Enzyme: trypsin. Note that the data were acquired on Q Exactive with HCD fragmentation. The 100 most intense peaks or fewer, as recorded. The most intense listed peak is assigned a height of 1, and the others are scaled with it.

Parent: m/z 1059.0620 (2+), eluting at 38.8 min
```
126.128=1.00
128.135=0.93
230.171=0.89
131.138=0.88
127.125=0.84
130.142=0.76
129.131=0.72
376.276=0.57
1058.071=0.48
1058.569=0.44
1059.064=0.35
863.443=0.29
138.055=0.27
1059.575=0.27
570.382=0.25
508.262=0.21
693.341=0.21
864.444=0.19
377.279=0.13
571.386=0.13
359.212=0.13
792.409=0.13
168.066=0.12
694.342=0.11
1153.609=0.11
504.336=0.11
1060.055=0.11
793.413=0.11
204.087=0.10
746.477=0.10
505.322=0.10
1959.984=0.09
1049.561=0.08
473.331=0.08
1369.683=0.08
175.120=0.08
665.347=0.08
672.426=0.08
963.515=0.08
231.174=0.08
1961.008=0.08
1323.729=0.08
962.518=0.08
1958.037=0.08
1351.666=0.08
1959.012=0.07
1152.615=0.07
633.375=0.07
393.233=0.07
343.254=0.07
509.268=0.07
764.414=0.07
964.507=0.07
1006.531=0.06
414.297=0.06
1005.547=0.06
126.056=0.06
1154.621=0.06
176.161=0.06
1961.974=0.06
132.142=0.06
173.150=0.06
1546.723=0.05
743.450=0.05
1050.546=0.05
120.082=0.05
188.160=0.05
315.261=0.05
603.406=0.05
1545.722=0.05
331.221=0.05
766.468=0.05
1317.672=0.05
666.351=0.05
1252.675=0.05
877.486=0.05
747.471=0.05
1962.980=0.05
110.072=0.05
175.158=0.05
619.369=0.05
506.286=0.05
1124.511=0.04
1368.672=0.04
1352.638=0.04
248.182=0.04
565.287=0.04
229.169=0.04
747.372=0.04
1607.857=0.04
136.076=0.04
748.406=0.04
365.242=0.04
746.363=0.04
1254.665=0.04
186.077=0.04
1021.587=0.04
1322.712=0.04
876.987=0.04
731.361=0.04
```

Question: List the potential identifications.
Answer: [TMT6plex]-EFLEDTC[Carbamidomethyl]VQYVQK[TMT6plex]
Reliability: strong
Other candidates: none

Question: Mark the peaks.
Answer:
120.082: immonium F
126.128: tag reporter
127.125: tag reporter
128.135: tag reporter
129.131: tag reporter
130.142: tag reporter
131.138: tag reporter
132.142: tag reporter+i
136.076: immonium Y
230.171: whole tag
231.174: whole tag+i
331.221: a1
359.212: b1
376.276: y1
377.279: y1+i
504.336: y2
506.286: b2
603.406: y3
619.369: b3
748.406: b4
766.468: y4
863.443: b5
864.444: b5+i
877.486: y5-17
1050.546: prec-17^2
1124.511: b7
1153.609: y7
1154.621: y7+i
1254.665: y8
1351.666: b9
1369.683: y9